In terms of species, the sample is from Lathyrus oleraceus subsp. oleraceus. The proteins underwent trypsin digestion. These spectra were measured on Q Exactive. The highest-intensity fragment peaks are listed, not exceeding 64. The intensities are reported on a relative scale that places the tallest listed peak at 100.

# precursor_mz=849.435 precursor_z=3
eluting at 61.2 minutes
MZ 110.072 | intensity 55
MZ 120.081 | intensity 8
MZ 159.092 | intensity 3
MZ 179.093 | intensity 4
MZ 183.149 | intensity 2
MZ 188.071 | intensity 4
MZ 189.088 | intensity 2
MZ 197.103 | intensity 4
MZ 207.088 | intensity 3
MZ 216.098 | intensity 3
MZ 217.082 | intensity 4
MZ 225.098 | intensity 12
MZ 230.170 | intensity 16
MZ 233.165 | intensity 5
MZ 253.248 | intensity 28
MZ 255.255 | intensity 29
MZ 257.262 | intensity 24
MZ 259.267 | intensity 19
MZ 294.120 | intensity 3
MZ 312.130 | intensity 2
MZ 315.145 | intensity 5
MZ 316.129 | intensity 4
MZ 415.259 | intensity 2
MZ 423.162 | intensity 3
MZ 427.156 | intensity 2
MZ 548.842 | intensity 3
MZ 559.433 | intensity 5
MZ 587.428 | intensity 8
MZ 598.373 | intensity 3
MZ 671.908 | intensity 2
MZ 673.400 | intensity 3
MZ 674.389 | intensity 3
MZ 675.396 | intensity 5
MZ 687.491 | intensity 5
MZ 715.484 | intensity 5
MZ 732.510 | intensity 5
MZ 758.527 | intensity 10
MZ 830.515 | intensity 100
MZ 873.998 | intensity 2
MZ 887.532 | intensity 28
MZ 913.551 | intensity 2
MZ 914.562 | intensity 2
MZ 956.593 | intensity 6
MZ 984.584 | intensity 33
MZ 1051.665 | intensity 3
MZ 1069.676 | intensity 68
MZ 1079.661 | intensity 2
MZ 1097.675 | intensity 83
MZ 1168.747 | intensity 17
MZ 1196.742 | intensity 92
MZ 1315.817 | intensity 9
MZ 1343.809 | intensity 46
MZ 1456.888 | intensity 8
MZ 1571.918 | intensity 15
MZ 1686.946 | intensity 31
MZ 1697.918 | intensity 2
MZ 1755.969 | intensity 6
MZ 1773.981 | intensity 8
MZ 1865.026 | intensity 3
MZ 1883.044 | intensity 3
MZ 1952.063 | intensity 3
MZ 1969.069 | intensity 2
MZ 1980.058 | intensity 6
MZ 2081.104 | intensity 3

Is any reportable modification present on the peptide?
Yes. Reportable: a TMT 6/10/11-plex tag on the N-terminus and a TMT 6/10/11-plex tag on K1.

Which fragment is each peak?
110.072	H immonium
120.081	F immonium
159.092	W immonium
189.088	int(SE-CO)
197.103	int(SH-CO)
207.088	int(SH-H2O)
216.098	int(SQ)
217.082	int(SE)
225.098	int(SH)
230.170	whole tag
294.120	int(SHS-H2O)
312.130	int(SHS)
315.145	y(2)-H2O+
316.129	y(2)-NH3+
427.156	int(DSHS)
559.433	a(1)+
587.428	b(1)+
687.491	a(2)+
715.484	b(2)+
830.515	b(3)+
887.532	b(4)+
956.593	a(5)+
984.584	b(5)+
1069.676	a(6)+
1079.661	b(6)-H2O+
1097.675	b(6)+
1168.747	a(7)+
1196.742	b(7)+
1315.817	a(8)+
1343.809	b(8)+
1456.888	b(9)+
1571.918	b(10)+
1686.946	b(11)+
1755.969	b(12)-H2O+
1773.981	b(12)+
1980.058	b(14)-H2O+

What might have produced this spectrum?
1) [+229.1629]-K[+229.1629]QDGPIVFIDDSHSESQW 99%

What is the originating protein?
Cupin type-1 domain-containing protein (KIW84_076090, A0A9D4VX01, Pisum sativum), residues 172 to 189.

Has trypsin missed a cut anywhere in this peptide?
The chain stayed uncut after K1, which makes 1.

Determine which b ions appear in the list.
b1, b2, b3, b4, b5, b6, b7, b8, b9, b10, b11 and b12.

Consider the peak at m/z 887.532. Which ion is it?
The annotation at m/z 887.532 is b(4)+, which stands for the first 4 residues (KQDG), charge 1+.